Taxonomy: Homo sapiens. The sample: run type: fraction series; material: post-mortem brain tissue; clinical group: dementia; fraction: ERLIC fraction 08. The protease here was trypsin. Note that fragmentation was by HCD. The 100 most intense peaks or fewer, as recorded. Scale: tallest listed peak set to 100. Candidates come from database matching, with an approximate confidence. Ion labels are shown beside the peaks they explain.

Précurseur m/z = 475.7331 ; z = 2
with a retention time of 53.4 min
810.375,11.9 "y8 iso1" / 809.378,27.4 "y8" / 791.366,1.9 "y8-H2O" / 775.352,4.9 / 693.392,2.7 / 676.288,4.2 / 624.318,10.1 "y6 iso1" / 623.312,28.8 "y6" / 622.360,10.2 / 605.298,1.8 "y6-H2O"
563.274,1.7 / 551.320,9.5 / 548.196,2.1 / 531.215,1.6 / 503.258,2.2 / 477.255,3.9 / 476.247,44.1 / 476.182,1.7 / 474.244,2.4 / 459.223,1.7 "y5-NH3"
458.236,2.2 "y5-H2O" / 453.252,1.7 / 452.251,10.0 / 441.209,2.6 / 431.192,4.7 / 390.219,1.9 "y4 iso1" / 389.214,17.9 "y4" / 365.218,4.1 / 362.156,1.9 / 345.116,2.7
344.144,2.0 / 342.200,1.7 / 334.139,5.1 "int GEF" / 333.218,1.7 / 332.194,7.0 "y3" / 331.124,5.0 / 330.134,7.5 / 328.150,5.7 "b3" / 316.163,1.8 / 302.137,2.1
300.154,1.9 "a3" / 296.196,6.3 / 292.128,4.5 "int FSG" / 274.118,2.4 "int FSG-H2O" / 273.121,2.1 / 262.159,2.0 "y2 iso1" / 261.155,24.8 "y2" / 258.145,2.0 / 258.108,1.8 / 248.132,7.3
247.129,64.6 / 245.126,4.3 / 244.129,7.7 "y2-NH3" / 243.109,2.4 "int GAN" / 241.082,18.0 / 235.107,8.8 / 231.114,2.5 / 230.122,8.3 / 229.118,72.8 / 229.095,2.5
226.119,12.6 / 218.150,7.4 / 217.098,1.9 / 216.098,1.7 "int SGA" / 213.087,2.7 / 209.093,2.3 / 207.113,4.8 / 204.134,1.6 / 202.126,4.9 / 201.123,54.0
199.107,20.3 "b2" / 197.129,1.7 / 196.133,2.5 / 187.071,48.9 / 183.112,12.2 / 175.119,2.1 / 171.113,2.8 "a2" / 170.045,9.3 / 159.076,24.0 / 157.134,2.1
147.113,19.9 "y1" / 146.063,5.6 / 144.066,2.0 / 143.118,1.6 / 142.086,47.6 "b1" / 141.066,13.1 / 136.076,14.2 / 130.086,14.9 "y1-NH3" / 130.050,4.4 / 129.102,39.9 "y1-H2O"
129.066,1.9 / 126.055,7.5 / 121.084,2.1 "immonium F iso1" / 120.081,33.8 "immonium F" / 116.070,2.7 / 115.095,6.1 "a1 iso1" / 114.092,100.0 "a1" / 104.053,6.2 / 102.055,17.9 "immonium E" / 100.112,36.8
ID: (ac)-VGEFSGANK
Chance of being right: 99%
Not ruled out: none found
Modifications: acetylation on the N-terminus | Chemical formula: C41H63N11O15 | Bond coverage: 7 of 8 | Protein match: Thioredoxin (TXN, P10599) | Residues: 86-94 | Observed mass: 949.452 Da